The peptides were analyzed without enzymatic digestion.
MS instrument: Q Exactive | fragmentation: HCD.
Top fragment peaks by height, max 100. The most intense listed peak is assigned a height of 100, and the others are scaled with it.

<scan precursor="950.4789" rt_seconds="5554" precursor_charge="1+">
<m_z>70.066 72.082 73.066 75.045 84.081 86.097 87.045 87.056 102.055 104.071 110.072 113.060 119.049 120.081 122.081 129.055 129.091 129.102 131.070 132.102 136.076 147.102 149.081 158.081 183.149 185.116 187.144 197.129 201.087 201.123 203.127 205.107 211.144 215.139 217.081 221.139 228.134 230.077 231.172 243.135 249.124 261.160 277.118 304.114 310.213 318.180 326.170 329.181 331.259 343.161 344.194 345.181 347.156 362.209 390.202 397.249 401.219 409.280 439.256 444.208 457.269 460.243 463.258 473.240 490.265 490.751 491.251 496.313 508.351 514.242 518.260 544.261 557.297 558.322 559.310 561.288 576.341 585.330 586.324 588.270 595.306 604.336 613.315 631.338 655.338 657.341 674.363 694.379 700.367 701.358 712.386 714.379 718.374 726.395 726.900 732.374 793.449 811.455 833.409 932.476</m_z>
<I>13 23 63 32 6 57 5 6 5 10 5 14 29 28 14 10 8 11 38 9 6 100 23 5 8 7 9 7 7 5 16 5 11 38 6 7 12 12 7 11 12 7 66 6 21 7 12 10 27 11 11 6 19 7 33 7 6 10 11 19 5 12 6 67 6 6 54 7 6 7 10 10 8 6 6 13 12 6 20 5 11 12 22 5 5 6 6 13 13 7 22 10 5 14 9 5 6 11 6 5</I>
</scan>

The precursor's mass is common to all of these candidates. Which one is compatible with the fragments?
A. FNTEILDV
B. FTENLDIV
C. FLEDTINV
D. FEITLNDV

Chosen: D (FEITLNDV). Matched b and y ions by option: 2 for A, 3 for B, 4 for C and 10 for D.

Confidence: high
Identified fragments:
347.16  y3
460.24  y4
561.29  y5
674.36  y6
277.12  b2
390.20  b3
491.25  b4
604.34  b5
718.37  b6
833.41  b7
544.26  y5-NH3
657.34  y6-NH3
473.24  b4-H2O
586.32  b5-H2O
700.37  b6-H2O
701.36  b6-NH3
249.12  a2
362.21  a3
463.26  a4
576.34  a5
932.48  precursor-H2O
329.18  internal-TLN
343.16  internal-LND
444.21  internal-TLND
457.27  internal-EITL
72.08  immonium V
86.10  immonium L/I
87.06  immonium N
102.06  immonium E
120.08  immonium F